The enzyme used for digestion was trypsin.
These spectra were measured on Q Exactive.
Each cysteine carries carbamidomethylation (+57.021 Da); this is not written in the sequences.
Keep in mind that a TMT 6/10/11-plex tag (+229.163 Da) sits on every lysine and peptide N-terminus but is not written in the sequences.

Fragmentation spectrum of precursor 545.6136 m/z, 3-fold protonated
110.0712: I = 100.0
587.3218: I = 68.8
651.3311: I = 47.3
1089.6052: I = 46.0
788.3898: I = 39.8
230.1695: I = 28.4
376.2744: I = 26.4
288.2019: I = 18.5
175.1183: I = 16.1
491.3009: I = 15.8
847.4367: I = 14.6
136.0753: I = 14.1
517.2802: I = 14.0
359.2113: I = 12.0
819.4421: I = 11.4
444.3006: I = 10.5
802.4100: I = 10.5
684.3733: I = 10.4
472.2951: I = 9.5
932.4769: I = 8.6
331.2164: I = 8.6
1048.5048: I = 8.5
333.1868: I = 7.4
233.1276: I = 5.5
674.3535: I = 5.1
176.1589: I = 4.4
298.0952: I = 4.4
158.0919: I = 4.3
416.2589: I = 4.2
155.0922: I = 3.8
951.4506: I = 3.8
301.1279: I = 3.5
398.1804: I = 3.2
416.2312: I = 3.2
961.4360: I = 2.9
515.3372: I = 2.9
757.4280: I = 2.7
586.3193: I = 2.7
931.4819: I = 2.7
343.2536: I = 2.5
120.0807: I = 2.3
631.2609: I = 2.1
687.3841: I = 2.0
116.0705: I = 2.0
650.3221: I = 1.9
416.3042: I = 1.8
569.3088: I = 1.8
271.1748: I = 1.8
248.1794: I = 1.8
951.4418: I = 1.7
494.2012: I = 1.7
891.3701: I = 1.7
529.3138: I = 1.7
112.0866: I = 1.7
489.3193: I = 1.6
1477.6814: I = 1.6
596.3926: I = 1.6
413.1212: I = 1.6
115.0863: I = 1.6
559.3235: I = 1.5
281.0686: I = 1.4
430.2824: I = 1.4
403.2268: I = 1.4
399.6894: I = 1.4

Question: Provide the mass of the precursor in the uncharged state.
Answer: It comes to 1633.819 Da, via (m/z − 1.00728) × 3.

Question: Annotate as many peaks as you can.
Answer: y1 (376.2744), y2 (491.3009), y3 (651.3311), y4 (788.3898), y5 (951.4506), y6 (1048.5048), b1 (359.2113), b2 (472.2951), b3 (587.3218), b4 (684.3733), b5 (847.4367), b3-H2O (569.3088), a1 (331.2164), a2 (444.3006), a3 (559.3235), a5 (819.4421), int HC (298.0952), int YH (301.1279), int PYH (398.1804), int HCD (413.1212), immonium H (110.0712), immonium Y (136.0753), whole tag (230.1695)

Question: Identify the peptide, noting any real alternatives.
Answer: {"ELDPYHCDK": 0.99}

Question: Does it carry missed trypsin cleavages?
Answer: None.